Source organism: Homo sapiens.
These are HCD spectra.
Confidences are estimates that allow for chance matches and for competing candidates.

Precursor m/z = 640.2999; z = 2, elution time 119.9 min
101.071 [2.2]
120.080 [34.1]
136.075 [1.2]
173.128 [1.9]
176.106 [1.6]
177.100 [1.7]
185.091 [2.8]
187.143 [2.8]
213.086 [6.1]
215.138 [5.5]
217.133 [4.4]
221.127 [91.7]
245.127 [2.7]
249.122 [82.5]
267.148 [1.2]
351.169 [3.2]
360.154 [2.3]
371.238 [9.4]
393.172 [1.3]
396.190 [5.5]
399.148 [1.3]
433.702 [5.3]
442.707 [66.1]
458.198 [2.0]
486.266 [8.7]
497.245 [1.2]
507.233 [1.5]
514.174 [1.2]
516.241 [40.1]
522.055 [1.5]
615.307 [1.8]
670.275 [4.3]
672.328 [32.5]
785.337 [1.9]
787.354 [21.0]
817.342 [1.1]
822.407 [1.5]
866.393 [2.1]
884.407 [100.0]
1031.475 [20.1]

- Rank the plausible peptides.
  TFFPDGEDRPV [99%]

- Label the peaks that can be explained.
  120.080 = immonium F, 185.091 = int. PD-CO, 213.086 = int. PD, 215.138 = y2, 217.133 = int. FP-CO, 221.127 = a2, 245.127 = int. FP, 249.122 = b2, 360.154 = int. FPD, 371.238 = y3, 396.190 = b3, 399.148 = int. PDGE, 433.702 = y8-H2O^2+, 442.707 = y8^2+, 458.198 = int. GEDR, 486.266 = y4, 507.233 = y9-H2O^2+, 514.174 = int. PDGED, 516.241 = y9^2+, 615.307 = y5, 670.275 = int. PDGEDR, 672.328 = y6, 787.354 = y7, 866.393 = y8-H2O, 884.407 = y8, 1031.475 = y9

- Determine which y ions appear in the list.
  y2, y3, y4, y5, y6, y7, y8 and y9.

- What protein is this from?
  Peptide YY (PYY, P10082), residues 77 to 87.